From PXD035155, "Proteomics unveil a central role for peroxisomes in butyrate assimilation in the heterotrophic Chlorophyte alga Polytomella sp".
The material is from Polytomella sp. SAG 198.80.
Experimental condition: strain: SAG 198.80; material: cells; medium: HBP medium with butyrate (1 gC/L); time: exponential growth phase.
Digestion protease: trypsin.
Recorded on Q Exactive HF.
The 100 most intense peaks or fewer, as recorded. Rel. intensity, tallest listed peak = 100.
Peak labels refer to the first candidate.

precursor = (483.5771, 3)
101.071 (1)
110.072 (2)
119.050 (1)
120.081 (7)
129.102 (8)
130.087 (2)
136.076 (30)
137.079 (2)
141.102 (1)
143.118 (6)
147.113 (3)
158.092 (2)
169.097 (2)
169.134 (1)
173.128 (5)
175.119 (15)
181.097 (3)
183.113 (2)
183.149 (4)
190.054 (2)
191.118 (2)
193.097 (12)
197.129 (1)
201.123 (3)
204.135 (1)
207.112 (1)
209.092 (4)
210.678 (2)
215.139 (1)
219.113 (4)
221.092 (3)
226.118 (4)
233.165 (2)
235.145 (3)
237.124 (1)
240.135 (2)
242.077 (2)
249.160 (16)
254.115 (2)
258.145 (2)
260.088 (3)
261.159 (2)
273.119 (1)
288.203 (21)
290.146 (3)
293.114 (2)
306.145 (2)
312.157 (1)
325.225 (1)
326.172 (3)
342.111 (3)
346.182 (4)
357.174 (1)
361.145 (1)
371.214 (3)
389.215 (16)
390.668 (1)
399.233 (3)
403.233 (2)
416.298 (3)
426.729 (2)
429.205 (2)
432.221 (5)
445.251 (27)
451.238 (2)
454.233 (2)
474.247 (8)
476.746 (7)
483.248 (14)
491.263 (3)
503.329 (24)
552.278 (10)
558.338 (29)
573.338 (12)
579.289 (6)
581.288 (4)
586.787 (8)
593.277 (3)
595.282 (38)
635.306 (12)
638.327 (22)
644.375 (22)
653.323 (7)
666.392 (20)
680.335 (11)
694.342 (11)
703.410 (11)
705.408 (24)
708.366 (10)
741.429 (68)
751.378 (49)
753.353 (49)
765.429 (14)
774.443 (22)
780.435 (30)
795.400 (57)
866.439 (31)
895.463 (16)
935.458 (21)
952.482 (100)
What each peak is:
175.119 y1 +R
416.298 y3 +IK
503.329 y4 +S
666.392 y5 +Y
780.435 y6 +N
895.463 y7 +D
952.482 y8 +G
476.746 y8++
586.787 y10++ +GY
158.092 y1-NH3
935.458 y8-NH3
249.160 a2
136.076 Y immonium
137.079 Y immonium isotope
Plausible peptides:
- YLGYGDNYSIKR 99%
Elemental formula: C66H97N17O20 | Theoretical neutral mass: 1447.7096 Da | Explained intensity: 28% | Cleavages seen: 8 of 11